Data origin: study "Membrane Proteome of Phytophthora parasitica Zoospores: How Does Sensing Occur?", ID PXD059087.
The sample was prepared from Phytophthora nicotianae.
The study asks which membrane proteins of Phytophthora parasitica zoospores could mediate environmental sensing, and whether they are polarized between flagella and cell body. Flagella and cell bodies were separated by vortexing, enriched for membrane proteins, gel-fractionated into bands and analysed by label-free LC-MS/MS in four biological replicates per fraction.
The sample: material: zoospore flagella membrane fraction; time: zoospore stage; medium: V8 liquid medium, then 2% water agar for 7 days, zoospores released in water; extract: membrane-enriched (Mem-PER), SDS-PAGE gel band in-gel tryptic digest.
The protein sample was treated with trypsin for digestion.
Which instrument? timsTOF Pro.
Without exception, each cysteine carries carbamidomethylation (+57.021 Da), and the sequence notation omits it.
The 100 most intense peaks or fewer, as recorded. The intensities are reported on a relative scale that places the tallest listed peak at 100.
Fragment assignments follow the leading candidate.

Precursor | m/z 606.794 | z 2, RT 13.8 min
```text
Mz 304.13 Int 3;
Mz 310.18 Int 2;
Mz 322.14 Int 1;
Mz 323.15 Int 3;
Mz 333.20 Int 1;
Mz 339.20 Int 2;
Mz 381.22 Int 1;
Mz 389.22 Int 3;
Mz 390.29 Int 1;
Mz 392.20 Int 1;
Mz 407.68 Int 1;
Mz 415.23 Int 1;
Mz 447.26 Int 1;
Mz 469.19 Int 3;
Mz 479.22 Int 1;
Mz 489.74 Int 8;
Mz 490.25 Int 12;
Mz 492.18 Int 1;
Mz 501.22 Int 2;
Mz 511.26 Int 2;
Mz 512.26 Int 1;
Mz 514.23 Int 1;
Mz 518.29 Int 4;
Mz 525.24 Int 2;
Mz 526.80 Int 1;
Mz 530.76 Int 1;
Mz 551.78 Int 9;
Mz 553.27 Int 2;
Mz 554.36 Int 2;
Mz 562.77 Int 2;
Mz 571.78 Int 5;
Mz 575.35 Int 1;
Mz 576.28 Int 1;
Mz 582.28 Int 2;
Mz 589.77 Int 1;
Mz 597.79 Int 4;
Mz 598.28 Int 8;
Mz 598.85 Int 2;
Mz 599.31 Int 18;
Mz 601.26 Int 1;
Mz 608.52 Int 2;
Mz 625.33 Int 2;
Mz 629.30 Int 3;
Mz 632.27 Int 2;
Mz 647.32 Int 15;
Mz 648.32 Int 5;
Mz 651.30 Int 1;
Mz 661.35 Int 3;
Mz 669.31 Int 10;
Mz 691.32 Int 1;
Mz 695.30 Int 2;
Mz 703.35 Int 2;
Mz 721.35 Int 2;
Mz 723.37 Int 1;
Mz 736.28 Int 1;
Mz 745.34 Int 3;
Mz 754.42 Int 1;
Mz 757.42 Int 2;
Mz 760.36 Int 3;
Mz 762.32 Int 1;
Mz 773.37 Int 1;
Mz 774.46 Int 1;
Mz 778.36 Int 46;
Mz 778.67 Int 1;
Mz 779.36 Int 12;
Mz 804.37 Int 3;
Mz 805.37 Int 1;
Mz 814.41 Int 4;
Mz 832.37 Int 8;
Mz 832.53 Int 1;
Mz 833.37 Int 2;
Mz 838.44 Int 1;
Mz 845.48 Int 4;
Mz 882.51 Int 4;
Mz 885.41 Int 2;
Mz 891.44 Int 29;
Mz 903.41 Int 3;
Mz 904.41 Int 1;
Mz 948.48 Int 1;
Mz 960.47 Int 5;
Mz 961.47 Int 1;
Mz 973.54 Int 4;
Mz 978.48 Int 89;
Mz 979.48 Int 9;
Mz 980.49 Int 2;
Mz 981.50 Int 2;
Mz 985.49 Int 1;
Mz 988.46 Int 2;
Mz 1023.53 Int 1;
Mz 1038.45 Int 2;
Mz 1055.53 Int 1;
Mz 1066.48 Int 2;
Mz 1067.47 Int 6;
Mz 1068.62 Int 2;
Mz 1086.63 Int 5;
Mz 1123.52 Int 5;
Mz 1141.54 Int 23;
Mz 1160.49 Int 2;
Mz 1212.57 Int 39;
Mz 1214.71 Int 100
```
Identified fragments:
304.13  b3-H2O
310.18  y2
322.14  b3
381.22  y3
407.68  b7-H2O++
469.19  int(MEHA)
489.74  y8++
562.77  y9-NH3++
597.79  precursor-H2O++
598.28  precursor-NH3++
647.32  y5
648.32  y5 iso1
695.30  b6
760.36  y6-H2O
778.36  y6
779.36  y6 iso1
832.37  b7
833.37  b7 iso1
891.44  y7
903.41  b8
904.41  b8 iso1
960.47  y8-H2O
961.47  y8-H2O iso1
978.48  y8
979.48  y8 iso1
980.49  y8 iso2
981.50  y8 iso3
1066.48  b9
1123.52  y9-H2O
1141.54  y9
1212.57  precursor
Peptide call: AYSIMEHAYK
Conf.: 0.99
Calculated monoisotopic mass: 1211.5645 Da; Share of listed intensity explained: 55%; Cleavages seen: 9 of 9; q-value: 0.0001; Stretches of unproven order: none